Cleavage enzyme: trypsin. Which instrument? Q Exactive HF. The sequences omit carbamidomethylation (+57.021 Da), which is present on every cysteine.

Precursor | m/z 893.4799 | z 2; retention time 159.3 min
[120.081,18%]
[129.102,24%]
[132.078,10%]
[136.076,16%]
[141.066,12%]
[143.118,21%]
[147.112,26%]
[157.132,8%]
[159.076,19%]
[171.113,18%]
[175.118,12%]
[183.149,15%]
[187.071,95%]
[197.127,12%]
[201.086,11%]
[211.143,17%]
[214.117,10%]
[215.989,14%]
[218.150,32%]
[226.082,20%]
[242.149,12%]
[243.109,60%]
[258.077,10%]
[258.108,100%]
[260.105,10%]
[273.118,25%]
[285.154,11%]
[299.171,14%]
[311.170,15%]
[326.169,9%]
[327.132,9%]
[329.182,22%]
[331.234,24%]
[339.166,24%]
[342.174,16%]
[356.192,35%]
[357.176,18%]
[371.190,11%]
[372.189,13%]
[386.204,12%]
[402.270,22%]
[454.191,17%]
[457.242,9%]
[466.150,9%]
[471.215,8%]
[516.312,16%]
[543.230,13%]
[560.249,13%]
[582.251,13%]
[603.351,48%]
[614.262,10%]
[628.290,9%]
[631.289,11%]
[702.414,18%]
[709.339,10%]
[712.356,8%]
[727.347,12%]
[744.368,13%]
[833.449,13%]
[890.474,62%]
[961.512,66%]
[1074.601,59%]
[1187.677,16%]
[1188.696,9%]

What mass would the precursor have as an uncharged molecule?
1784.945 Da, found by subtracting 1.00728 from the m/z and multiplying the difference by 2.

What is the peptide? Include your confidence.
GEAVNQLLAGMVSNALAK 99%

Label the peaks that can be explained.
147.11 (y1) | 218.15 (y2) | 331.23 (y3) | 402.27 (y4) | 516.31 (y5) | 603.35 (y6) | 702.41 (y7) | 833.45 (y8) | 890.47 (y9) | 961.51 (y10) | 1074.60 (y11) | 1187.68 (y12) | 187.07 (b2) | 258.11 (b3) | 357.18 (b4) | 471.22 (b5) | 712.36 (b7) | 129.10 (y1-H2O) | 339.17 (b4-H2O) | 454.19 (b5-NH3) | 582.25 (b6-NH3) | 159.08 (a2) | 329.18 (a4) | 143.12 (internal AV-CO) | 171.11 (internal AV) | 201.09 (internal EA) | 214.12 (internal VN) | 242.15 (internal QL) | 243.11 (internal NQ) | 260.11 (internal AGM) | 273.12 (internal SNA) | 285.15 (internal AVN) | 299.17 (internal NAL) | 342.17 (internal VNQ) | 356.19 (internal NQL) | 372.19 (internal VSNA) | 386.20 (internal SNAL)

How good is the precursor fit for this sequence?
The error is -0.1 ppm, given a calculated m/z of 893.4800.

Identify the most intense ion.
It is b3 at m/z 258.108: the first 3 residues (GEA), charge 1+.

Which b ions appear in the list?
b2, b3, b4, b5 and b7.

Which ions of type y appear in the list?
y1, y2, y3, y4, y5, y6, y7, y8, y9, y10, y11 and y12.